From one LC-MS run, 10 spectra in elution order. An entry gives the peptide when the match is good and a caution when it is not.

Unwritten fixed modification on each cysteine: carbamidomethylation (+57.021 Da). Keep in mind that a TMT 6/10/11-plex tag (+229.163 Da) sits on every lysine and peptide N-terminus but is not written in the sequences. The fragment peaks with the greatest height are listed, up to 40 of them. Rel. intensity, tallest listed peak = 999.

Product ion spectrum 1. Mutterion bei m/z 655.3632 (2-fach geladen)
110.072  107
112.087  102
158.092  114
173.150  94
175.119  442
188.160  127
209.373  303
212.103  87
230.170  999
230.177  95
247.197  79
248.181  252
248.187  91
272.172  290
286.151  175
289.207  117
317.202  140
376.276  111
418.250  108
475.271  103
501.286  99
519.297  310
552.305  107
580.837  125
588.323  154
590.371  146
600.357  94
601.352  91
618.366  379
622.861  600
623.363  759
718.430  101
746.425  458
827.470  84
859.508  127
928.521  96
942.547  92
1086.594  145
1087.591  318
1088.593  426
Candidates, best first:
- STTVQLM[Oxidation]QR isolated at M+1 - 99%
Peak identities: 112.087 -> imm(R-NH3) | 158.092 -> y1-NH3 | 175.119 -> y1 | 230.170 -> whole tag | 286.151 -> y2-NH3 | 289.207 -> a1 | 317.202 -> b1 | 418.250 -> b2 | 501.286 -> b3-H2O | 519.297 -> b3 | 590.371 -> a4 | 600.357 -> b4-H2O | 618.366 -> b4 | 622.861 -> prec-CH4SO(2+) | 623.363 -> prec-CH4SO(2+) M+1 | 718.430 -> a5 | 746.425 -> b5 | 827.470 -> y7-CH4SO | 859.508 -> b6 | 928.521 -> y8-CH4SO | 942.547 -> b7-CH4SO

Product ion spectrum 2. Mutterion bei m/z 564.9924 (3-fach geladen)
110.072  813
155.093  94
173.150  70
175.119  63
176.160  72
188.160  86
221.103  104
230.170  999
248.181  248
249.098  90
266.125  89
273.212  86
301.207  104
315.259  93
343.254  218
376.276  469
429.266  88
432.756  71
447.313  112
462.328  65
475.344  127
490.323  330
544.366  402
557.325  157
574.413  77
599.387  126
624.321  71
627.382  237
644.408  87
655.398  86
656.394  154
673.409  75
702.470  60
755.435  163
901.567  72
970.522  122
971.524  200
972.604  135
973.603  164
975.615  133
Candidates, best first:
- LFHQHQEPAK - 99%
Peak identities: 110.072 -> imm(H) | 230.170 -> whole tag | 266.125 -> int(HQ) | 315.259 -> a1 | 343.254 -> b1 | 376.276 -> y1 | 447.313 -> y2 | 462.328 -> a2 | 490.323 -> b2 | 544.366 -> y3 | 599.387 -> a3 | 627.382 -> b3 | 655.398 -> y4-H2O | 673.409 -> y4 | 755.435 -> b4

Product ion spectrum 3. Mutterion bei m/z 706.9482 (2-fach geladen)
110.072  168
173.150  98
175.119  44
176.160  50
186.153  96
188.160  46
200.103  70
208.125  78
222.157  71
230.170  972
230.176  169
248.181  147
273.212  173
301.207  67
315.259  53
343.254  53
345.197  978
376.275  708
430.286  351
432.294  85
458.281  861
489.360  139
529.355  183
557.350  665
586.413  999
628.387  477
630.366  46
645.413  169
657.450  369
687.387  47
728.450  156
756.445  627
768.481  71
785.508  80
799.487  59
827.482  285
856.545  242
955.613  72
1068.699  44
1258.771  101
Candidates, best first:
- DLVAQAPLK - 99%
Peak identities: 200.103 -> int(AQ) | 230.170 -> whole tag | 345.197 -> b1 | 376.275 -> y1 | 430.286 -> a2 | 458.281 -> b2 | 489.360 -> y2 | 529.355 -> a3 | 557.350 -> b3 | 586.413 -> y3 | 628.387 -> b4 | 657.450 -> y4 | 728.450 -> a5 | 756.445 -> b5 | 768.481 -> y5-NH3 | 785.508 -> y5 | 799.487 -> a6 | 827.482 -> b6 | 856.545 -> y6 | 955.613 -> y7 | 1068.699 -> y8

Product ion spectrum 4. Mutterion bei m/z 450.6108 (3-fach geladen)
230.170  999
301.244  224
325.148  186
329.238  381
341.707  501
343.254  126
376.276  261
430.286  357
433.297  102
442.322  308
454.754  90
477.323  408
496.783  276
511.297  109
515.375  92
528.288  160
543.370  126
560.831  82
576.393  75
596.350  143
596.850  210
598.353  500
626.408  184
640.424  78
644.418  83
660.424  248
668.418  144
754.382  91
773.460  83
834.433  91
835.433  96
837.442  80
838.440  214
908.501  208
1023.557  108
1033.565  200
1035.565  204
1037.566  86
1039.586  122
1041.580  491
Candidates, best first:
- VIPELNGK plus a sodium ion in place of a proton (+21.982 Da), site not determined - 90%
Peak identities: 230.170 -> whole tag | 301.244 -> a1 | 329.238 -> b1 | 376.276 -> y1 | 433.297 -> y2 | 442.322 -> b2 | 454.754 -> y6(2+) | 511.297 -> y7(2+) | 660.424 -> y4 | 908.501 -> y6

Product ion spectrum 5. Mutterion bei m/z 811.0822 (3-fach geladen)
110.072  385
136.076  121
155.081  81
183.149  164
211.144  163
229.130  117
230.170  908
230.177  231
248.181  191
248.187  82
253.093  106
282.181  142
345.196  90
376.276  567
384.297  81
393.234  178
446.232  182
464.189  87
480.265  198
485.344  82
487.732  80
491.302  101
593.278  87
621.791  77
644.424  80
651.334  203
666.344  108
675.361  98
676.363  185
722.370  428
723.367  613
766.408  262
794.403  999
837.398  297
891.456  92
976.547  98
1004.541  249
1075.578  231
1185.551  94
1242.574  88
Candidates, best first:
- YSWGAPLAIGPGGHDACDK isolated at M+1 - 99%
Peak identities: 110.072 -> imm(H) | 136.076 -> imm(Y) | 155.081 -> int(GP) | 183.149 -> int(PL-CO) | 211.144 -> int(PL) | 230.170 -> whole tag | 253.093 -> int(HD) | 282.181 -> int(APL) | 376.276 -> y1 | 393.234 -> b1 | 464.189 -> int(PGGHD) | 480.265 -> b2 | 487.732 -> y6(2+) | 491.302 -> y2 | 593.278 -> y9(2+) | 621.791 -> y10(2+) | 651.334 -> y3 | 666.344 -> b3 | 722.370 -> y4 | 723.367 -> b4 | 766.408 -> a5 | 794.403 -> b5 | 837.398 -> y5 | 891.456 -> b6 | 976.547 -> a7 | 1004.541 -> b7 | 1075.578 -> b8 | 1185.551 -> y9 | 1242.574 -> y10

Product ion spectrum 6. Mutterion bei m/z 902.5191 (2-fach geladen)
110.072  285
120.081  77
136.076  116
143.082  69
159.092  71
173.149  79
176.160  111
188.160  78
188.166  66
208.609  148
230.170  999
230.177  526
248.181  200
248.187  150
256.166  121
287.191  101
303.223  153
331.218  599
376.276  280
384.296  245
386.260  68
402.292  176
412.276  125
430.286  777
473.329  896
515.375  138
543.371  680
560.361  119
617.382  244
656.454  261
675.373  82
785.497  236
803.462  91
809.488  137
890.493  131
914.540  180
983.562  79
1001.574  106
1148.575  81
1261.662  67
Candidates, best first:
- TVIIEQ[Deamidated]SWGSPK - 99%
Peak identities: 159.092 -> imm(W) | 230.170 -> whole tag | 303.223 -> a1 | 331.218 -> b1 | 376.276 -> y1 | 402.292 -> a2 | 412.276 -> b2-H2O | 430.286 -> b2 | 473.329 -> y2 | 515.375 -> a3 | 543.371 -> b3 | 560.361 -> y3 | 617.382 -> y4 | 656.454 -> b4 | 785.497 -> b5 | 803.462 -> y5 | 890.493 -> y6 | 914.540 -> b6 | 983.562 -> b7-H2O | 1001.574 -> b7 | 1148.575 -> y8 | 1261.662 -> y9

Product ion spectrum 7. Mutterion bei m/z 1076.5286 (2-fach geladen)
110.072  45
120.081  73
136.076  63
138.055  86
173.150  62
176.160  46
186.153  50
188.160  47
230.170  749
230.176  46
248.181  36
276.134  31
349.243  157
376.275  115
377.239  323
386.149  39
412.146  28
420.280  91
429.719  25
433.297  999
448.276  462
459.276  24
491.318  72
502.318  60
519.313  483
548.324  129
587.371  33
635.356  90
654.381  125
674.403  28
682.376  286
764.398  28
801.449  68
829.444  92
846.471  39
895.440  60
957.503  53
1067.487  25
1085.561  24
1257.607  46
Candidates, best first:
- FAAYFQQGDMESN[Deamidated]GK - 99%
Peak identities: 120.081 -> imm(F) | 136.076 -> imm(Y) | 230.170 -> whole tag | 276.134 -> int(FQ) | 349.243 -> a1 | 376.275 -> y1 | 377.239 -> b1 | 420.280 -> a2 | 433.297 -> y2 | 448.276 -> b2 | 491.318 -> a3 | 519.313 -> b3 | 548.324 -> y3 | 635.356 -> y4 | 654.381 -> a4 | 682.376 -> b4 | 764.398 -> y5 | 801.449 -> a5 | 829.444 -> b5 | 895.440 -> y6 | 957.503 -> b6 | 1067.487 -> y8 | 1085.561 -> b7 | 1257.607 -> b9

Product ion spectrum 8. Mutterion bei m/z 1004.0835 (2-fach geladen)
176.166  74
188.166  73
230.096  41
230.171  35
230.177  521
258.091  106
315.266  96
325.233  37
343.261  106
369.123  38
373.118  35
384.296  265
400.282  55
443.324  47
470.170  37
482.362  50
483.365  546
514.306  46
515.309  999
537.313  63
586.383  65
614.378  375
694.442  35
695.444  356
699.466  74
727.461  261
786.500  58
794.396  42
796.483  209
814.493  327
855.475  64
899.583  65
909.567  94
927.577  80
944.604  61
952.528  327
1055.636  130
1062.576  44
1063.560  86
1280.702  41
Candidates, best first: no reliable match

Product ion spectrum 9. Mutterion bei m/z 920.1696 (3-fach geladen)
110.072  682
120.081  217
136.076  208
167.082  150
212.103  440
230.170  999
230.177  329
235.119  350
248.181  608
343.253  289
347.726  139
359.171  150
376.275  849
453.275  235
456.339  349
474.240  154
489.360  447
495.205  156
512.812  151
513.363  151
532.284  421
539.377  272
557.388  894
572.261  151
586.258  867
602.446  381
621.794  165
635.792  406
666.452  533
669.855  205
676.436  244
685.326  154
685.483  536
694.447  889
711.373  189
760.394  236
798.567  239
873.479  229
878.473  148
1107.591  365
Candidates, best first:
- IITHPNFN[Deamidated]GNTLDNDIM[Oxidation]LIK - 70%
- IITHPNFNGN[Deamidated]TLDNDIM[Oxidation]LIK - 15%
Same sequence; the site is what is uncertain.
Peak identities under the best match: 110.072 -> imm(H) | 120.081 -> imm(F) | 212.103 -> int(PN) | 230.170 -> whole tag | 235.119 -> int(HP) | 343.253 -> b1 | 347.726 -> b4(2+) | 359.171 -> int(PNF) | 376.275 -> y1 | 453.275 -> b6(2+) | 456.339 -> b2 | 489.360 -> y2 | 539.377 -> b3-H2O | 557.388 -> b3 | 602.446 -> y3 | 666.452 -> a4 | 669.855 -> b10(2+) | 676.436 -> b4-H2O | 685.483 -> y4-CH4SO | 694.447 -> b4 | 711.373 -> b11-H2O(2+) | 798.567 -> y5-CH4SO

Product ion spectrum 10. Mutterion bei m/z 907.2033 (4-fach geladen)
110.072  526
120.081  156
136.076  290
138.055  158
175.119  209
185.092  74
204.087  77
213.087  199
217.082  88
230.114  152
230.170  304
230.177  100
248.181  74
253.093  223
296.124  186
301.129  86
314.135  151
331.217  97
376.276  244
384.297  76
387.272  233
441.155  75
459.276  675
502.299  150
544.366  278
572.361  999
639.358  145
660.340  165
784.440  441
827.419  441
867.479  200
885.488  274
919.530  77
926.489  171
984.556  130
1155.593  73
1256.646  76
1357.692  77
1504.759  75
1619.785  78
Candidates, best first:
- TQIPDTVTQYSELYHDFTTTQVGMHDIVR isolated at M+1 - 99%
Peak identities: 110.072 -> imm(H) | 120.081 -> imm(F) | 136.076 -> imm(Y) | 175.119 -> y1 | 185.092 -> int(PD-CO) | 213.087 -> int(PD) | 217.082 -> int(DT) | 230.114 -> int(TQ) | 230.170 -> whole tag | 253.093 -> int(HD) | 296.124 -> int(PDT-H2O) | 301.129 -> int(YH) | 314.135 -> int(PDT) | 331.217 -> b1 | 387.272 -> y3 | 441.155 -> int(GMHD) | 459.276 -> b2 | 502.299 -> y4 | 544.366 -> a3 | 572.361 -> b3 | 639.358 -> y5 | 784.440 -> b5 | 827.419 -> y7 | 867.479 -> b6-H2O | 885.488 -> b6 | 926.489 -> y8 | 984.556 -> b7 | 1155.593 -> y10 | 1256.646 -> y11 | 1357.692 -> y12 | 1504.759 -> y13 | 1619.785 -> y14

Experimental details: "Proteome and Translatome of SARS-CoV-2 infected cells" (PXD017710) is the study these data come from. The sample was prepared from Homo sapiens. Recorded for this sample: run type: fraction series; material: cells; fraction: 5. Digestion was done with trypsin. The instrument was Q Exactive HF, and the fragmentation method was HCD.